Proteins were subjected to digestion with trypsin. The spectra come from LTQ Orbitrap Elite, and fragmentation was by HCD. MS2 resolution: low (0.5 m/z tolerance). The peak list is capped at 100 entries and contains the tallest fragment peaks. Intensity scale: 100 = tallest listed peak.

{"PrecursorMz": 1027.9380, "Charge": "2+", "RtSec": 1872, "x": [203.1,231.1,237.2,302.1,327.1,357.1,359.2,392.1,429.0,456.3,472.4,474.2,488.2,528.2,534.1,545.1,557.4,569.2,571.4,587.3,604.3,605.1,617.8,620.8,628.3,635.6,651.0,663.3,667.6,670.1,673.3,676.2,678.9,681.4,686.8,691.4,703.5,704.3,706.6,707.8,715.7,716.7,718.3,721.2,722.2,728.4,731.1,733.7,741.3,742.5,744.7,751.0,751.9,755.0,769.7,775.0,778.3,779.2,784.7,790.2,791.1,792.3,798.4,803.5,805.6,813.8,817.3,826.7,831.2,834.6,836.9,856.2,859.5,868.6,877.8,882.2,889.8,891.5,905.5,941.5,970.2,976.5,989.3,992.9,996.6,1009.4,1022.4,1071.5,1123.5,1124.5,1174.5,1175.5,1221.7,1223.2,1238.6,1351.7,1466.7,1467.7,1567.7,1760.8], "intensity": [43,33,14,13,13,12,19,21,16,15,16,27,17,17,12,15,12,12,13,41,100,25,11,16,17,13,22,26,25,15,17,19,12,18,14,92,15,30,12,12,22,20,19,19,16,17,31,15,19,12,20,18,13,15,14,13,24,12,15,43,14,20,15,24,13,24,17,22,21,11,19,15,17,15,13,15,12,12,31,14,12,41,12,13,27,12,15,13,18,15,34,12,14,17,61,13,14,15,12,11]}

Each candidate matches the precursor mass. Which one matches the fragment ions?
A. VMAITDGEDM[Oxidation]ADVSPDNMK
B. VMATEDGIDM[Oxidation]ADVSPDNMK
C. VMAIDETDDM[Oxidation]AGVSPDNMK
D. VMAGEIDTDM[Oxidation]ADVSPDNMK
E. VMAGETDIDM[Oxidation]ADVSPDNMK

VMAGETDIDM[Oxidation]ADVSPDNMK, candidate E. Compare the matched b and y ions: 12 for A, 16 for B, 7 for C, 18 for D and 21 for E.

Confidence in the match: very high, 99%
Ion assignments: y5 = 604.3, y6 = 691.4, y11 = 1238.6, a2 = 203.1, y9 = 976.5, y5-NH3 = 587.3, b2 = 231.1, y8 = 905.5, b7 = 704.3, y5 M+1 = 605.1, y3 = 392.1, b4 = 359.2, y10 = 1123.5, b5 = 488.2, b8 = 817.3, y13 M+1 = 1467.7, y10 M+1 = 1124.5, y13 = 1466.7, b3 = 302.1, y12 = 1351.7, y14 = 1567.7, b17-NH3 = 1760.8